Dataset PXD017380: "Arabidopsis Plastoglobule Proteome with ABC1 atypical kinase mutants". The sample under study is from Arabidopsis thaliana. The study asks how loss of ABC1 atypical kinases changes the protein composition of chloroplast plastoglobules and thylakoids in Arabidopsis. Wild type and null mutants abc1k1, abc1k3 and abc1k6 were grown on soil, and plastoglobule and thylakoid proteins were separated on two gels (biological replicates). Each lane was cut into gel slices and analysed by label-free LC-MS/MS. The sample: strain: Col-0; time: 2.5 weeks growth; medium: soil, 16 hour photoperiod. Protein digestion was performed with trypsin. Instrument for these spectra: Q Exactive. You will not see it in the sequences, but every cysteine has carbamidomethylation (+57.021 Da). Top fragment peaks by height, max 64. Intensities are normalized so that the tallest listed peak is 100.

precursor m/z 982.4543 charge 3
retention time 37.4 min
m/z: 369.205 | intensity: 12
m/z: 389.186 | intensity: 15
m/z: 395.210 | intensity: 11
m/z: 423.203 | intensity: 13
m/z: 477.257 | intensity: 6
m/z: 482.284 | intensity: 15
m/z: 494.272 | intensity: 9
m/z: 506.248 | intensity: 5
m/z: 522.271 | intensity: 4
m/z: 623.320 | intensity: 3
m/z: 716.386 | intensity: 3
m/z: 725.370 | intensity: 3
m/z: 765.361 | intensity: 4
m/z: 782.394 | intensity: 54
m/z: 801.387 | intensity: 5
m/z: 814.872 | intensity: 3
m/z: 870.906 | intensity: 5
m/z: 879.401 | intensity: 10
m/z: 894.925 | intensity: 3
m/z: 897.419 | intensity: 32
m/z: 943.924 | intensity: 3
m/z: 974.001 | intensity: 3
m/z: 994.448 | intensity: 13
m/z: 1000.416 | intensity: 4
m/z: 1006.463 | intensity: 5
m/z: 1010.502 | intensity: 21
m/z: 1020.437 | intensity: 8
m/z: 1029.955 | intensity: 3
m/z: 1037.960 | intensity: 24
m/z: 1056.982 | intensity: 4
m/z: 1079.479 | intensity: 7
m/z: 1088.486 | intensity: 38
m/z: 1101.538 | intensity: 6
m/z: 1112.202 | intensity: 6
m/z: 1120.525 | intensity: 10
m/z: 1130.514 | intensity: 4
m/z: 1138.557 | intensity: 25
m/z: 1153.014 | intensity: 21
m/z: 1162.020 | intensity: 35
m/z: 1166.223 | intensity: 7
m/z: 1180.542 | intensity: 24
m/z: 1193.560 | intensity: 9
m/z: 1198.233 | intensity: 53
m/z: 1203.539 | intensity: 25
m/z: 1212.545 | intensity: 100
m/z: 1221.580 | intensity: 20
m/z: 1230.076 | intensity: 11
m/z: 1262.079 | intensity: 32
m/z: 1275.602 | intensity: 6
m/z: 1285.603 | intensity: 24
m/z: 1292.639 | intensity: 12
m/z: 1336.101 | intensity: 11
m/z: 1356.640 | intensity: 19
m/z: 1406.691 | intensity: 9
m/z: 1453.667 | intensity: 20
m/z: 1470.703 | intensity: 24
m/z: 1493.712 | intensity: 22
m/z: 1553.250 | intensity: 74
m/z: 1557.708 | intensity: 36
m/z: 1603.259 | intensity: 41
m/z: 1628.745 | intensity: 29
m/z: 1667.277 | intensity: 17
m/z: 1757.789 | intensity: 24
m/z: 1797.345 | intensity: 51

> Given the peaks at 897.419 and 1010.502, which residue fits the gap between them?
A difference of 113.083 is observed; it matches leucine or isoleucine (L/I), residue mass 113.084.

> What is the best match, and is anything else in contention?
GFAFVTFTSTEEASNAM[+15.9949]QLDGQDLHGR
How sure: 99%
Lower-ranked matches: none close

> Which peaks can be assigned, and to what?
y3 = 369.21, y4 = 482.28, y6 = 725.37, y7 = 782.39, y8 = 897.42, y9 = 1010.50, y10 = 1138.56, y11 = 1285.60, y12 = 1356.64, y14 = 1557.71, y15 = 1628.75, y15^2 = 814.87, y16 = 1757.79, y16^2 = 879.40, y17^2 = 943.92, y18^2 = 994.45, y19^2 = 1037.96, y20^2 = 1088.49, y21^2 = 1162.02, y22^2 = 1212.55, y23^2 = 1262.08, b4 = 423.20, b5 = 522.27, b6 = 623.32, y7-17 = 765.36, y12-64 = 1292.64, y13-17 = 1453.67, y14-64 = 1493.71, y20-18^2 = 1079.48, y21-18^2 = 1153.01, y22-64^2 = 1180.54, y22-18^2 = 1203.54, y23-64^2 = 1230.08, a4 = 395.21, internal M[+15.9949]QL = 389.19

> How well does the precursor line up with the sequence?
Compared with the calculated m/z (982.4505), the error amounts to +3.8 ppm.

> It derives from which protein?
Glycine-rich RNA-binding protein 5, mitochondrial (RBG5, Q9C909), residues 76 to 102 (other genes whose proteins hold it: 4).